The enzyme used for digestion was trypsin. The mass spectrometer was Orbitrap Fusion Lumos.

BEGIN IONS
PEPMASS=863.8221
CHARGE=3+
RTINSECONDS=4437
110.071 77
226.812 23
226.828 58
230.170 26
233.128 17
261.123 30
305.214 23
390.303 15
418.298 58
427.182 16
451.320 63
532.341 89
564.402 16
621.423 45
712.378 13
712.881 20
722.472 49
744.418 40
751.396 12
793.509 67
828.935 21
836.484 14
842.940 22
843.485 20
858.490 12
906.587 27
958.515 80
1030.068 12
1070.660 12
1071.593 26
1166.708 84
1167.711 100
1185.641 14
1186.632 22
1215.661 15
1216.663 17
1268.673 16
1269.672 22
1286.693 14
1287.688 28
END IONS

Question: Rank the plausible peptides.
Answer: [+304.2071]-LNPDVDINTHPYIATGLK[+304.2071]
Estimated probability: 99%

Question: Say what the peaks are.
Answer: 110.07 [imm H], 233.13 [internal PY-28], 261.12 [internal PY], 305.21 [tag ion], 390.30 [a1], 418.30 [b1], 427.18 [internal PDVD], 451.32 [y1], 532.34 [b2], 564.40 [y2], 621.42 [y3], 712.38 [b10(2+)], 712.88 [b10(2+) iso1], 722.47 [y4], 744.42 [b4], 793.51 [y5], 843.49 [b5], 906.59 [y6], 958.52 [b6], 1071.59 [b7], 1166.71 [y8], 1167.71 [y8 iso1], 1185.64 [b8], 1268.67 [b9-18], 1269.67 [b9-17], 1286.69 [b9]

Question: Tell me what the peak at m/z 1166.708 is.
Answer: The identity of the m/z 1166.708 peak is y8: the last 8 residues (PYIATGLK), charge 1+.

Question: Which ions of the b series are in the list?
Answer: b1, b2, b4, b5, b6, b7, b8, b9 and b10.